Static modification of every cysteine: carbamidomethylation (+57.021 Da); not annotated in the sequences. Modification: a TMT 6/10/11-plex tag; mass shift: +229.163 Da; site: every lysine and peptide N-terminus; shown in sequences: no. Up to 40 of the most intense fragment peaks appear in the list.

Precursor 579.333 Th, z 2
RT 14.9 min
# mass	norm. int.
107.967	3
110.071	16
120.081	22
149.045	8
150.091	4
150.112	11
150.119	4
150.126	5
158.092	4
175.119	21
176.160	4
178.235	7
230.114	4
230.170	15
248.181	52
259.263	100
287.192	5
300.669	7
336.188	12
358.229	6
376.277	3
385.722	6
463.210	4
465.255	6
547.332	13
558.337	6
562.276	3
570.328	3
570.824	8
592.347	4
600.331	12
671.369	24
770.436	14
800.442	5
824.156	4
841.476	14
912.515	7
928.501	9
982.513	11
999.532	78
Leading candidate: GANQAVAAAR - 99%
Backbone bonds with an ion: 8 of 9
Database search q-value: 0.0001
From protein: Ribokinase (rbsK, P36945)
Position in protein: 41-50
Taxon: Bacillus subtilis
Precursor neutral mass: 1156.651 Da
Residues whose order the peaks leave open: N3-Q4
Assigned peaks:
158.092 → y1-NH3
175.119 → y1
230.170 → tag ion
287.192 → b1
358.229 → b2
558.337 → y6
570.328 → precursor-H2O 2+
570.824 → precursor-NH3 2+
600.331 → b4
671.369 → b5
770.436 → b6
800.442 → y8
841.476 → b7
912.515 → b8

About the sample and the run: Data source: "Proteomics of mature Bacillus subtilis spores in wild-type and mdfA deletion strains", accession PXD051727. This sample is of Bacillus subtilis PY79 origin. The sample: strain: PY79; material: mature spores; extract: high pH reversed-phase peptide fraction; fraction: 4. The enzyme used for digestion was trypsin. Mass spectrometer: Orbitrap Fusion.